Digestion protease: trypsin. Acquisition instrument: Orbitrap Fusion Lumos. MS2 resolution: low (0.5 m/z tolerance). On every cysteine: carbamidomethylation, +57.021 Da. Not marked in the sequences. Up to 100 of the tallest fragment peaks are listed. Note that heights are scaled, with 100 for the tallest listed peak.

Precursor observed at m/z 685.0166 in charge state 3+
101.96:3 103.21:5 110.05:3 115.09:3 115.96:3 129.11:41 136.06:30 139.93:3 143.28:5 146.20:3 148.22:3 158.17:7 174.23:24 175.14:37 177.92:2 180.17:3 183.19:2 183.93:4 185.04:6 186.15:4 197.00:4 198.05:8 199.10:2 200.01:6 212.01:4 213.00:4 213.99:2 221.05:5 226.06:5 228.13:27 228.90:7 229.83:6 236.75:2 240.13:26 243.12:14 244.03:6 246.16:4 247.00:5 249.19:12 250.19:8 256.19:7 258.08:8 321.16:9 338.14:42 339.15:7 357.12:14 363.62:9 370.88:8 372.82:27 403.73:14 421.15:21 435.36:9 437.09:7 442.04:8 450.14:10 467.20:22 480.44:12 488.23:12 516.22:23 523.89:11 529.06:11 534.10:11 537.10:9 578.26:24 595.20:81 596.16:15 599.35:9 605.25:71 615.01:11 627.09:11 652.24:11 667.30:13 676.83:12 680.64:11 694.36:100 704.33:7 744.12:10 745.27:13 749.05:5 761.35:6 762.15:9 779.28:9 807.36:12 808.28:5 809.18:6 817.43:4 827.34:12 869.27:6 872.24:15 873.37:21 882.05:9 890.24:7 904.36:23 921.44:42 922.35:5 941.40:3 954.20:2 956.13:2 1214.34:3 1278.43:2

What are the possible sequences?
EKYINNQLENLVQEYR
Match probability: 99%

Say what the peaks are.
- y1, 175.14
- y2, 338.14
- y3, 467.20
- y4, 595.20
- y5, 694.36
- y6, 807.36
- y7, 921.44
- b2, 258.08
- b3, 421.15
- b11++, 680.64
- y2-NH3, 321.16
- y3-NH3, 450.14
- y4-NH3, 578.26
- y7-NH3, 904.36
- b2-H2O, 240.13
- b4-H2O, 516.22
- b6-NH3, 745.27
- b7-NH3, 873.37
- b10-H2O++, 615.01
- a1, 101.96
- imm. Y, 136.06
- y4 iso1, 596.16
- y6 iso1, 808.28
- y7 iso1, 922.35

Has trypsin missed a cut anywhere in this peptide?
The count is 1, after K2.

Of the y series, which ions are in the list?
y1, y2, y3, y4, y5, y6 and y7.